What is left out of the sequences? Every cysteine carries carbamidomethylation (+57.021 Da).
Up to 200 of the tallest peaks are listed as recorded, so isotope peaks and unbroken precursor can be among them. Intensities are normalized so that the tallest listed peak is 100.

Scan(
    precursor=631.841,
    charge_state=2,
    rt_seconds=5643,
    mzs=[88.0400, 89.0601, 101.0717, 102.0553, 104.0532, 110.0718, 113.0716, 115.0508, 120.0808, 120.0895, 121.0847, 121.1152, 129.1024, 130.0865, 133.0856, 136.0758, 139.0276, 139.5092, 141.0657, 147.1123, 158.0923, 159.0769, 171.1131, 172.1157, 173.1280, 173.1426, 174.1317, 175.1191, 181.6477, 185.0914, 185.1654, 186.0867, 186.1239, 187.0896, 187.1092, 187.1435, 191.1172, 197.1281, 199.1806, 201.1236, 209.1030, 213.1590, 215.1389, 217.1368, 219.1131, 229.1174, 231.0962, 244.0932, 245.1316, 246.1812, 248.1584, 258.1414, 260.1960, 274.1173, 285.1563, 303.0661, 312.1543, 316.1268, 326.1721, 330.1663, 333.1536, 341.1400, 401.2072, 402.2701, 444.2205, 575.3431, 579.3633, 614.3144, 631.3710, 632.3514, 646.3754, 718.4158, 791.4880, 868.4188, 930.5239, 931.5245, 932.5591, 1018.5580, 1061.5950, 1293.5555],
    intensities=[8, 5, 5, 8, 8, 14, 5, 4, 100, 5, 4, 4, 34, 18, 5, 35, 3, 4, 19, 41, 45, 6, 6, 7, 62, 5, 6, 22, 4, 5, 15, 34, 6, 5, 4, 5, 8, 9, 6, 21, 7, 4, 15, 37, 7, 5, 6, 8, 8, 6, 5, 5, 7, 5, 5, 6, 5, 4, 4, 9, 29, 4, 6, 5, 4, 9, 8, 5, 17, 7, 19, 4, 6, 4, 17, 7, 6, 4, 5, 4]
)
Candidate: NAFANVASELVK [0.99]
Molecular formula: C56H91N15O18 | Monoisotopic mass: 1261.6667 Da | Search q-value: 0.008 | Measured neutral mass: 1261.667 Da
Interpreted peaks: 120.0808 imm(F), 158.0923 a2, 147.1123 y1, 186.0867 b2, 129.1024 y1-H2O, 333.1536 b3, 646.3754 y6, 130.0865 y1-NH3, 930.5239 y9, 330.1663 internal SEL, 575.3431 y5, 102.0553 imm(E), 931.5245 y9 13C, 401.2072 internal ASEL, 246.1812 y2, 285.1563 internal ANV, 187.0896 b2 13C, 258.1414 internal VAS, 312.1543 internal SEL-H2O, 316.1268 b3-NH3, 121.0847 imm(F) 13C

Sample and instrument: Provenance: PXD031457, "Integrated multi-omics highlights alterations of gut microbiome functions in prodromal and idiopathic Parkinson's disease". Fecal proteins reduced (DTT), alkylated (iodoacetamide), SP3 bead clean-up, trypsin digestion, two peptide elution fractions; nanoLC on Acclaim PepMap C18 coupled via TriVersa NanoMate to Q Exactive HF, full MS 350-1550 m/z at 120,000 resolution, label-free. Experimental condition: organism: human gut metagenome; material: feces. Proteins were subjected to digestion with trypsin. MS instrument: Q Exactive HF.